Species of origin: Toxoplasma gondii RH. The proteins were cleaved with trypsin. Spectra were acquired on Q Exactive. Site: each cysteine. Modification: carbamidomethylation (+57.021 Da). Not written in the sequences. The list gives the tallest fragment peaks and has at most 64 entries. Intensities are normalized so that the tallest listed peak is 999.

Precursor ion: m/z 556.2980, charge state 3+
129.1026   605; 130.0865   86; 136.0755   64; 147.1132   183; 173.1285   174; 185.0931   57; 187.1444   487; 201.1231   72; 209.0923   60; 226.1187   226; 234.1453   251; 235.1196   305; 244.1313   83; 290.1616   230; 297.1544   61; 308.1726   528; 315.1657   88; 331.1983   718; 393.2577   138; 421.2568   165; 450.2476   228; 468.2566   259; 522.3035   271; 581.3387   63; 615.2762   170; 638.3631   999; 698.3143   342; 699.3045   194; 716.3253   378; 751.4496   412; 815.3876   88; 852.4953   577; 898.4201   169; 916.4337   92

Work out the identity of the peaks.
129.1026 (y(1)-18), 130.0865 (y(1)-17), 147.1132 (y(1)), 173.1285 (int TV-28), 185.0931 (int PS), 201.1231 (int TV), 226.1187 (b(2)-18), 234.1453 (y(2)), 235.1196 (int HP), 244.1313 (b(2)), 297.1544 (b(3)-18), 308.1726 (int GIH), 315.1657 (b(3)), 331.1983 (y(3)), 421.2568 (int IGIH), 450.2476 (y(4)-18), 468.2566 (y(4)), 581.3387 (y(5)), 615.2762 (b(6)), 638.3631 (y(6)), 698.3143 (b(7)-18), 699.3045 (b(7)-17), 716.3253 (b(7)), 751.4496 (y(7)), 815.3876 (b(8)), 852.4953 (y(8)), 898.4201 (b(9)-18), 916.4337 (b(9))

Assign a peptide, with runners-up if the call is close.
1. DKANGETVTIGIHPSK: 0.99

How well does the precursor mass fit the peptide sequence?
Theory gives m/z 556.2968; the error is then +2.1 ppm.

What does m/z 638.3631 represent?
At m/z 638.3631: y(6), corresponding to the last 6 residues (GIHPSK), charge 1+.

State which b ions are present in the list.
b2, b3, b6, b7, b8 and b9.

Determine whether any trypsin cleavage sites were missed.
Cleavage did not occur after K2; the total is 1.